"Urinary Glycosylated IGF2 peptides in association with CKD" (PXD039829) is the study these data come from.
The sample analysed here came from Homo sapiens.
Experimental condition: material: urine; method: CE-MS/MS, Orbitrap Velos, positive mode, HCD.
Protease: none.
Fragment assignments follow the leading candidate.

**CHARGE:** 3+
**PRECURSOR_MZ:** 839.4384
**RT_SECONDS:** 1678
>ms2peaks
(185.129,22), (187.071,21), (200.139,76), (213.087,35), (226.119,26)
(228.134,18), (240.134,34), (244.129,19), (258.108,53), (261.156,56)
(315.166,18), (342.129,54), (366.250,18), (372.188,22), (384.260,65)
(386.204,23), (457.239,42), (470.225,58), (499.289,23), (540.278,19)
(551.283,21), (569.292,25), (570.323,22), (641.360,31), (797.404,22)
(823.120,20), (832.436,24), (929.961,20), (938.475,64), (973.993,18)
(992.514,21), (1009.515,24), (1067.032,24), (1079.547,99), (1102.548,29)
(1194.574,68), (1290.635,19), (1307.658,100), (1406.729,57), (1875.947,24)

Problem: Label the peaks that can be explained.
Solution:
261.16 → y(2)+ +NK
992.51 → y(8)+
1079.55 → y(9)+ +S
540.28 → y(9)++
1194.57 → y(10)+ +D
1307.66 → y(11)+ +L
1406.73 → y(12)+ +V
832.44 → y(14)++ +EK
1875.95 → y(16)+ +PD
938.48 → y(16)++
973.99 → y(17)++ +A
1009.52 → y(18)++ +A
1067.03 → y(19)++ +D
1102.55 → y(20)++ +A
185.13 → b(2)+ +LA
384.26 → b(4)+ +KA
499.29 → b(5)+ +D
570.32 → b(6)+ +A
641.36 → b(7)+ +A
244.13 → y(2)-NH3+
372.19 → y(3)-H2O+
386.20 → y(6)-NH3++
1290.64 → y(11)-NH3+
929.96 → y(16)-NH3++
366.25 → b(4)-H2O+
187.07 → AD internal
200.14 → AK internal
213.09 → PD internal
240.13 → AAP internal
258.11 → ADA internal
315.17 → KAD internal
342.13 → PDE internal
470.23 → PDEK internal
569.29 → PDEKV internal

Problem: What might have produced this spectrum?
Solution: LAKADAAPDEKVLDSGFREIENK
Confidence: 0.99

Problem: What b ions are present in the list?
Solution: b2, b4, b5, b6 and b7.

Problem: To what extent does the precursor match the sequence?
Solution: From the calculated m/z, 839.4379, an error of +0.6 ppm follows.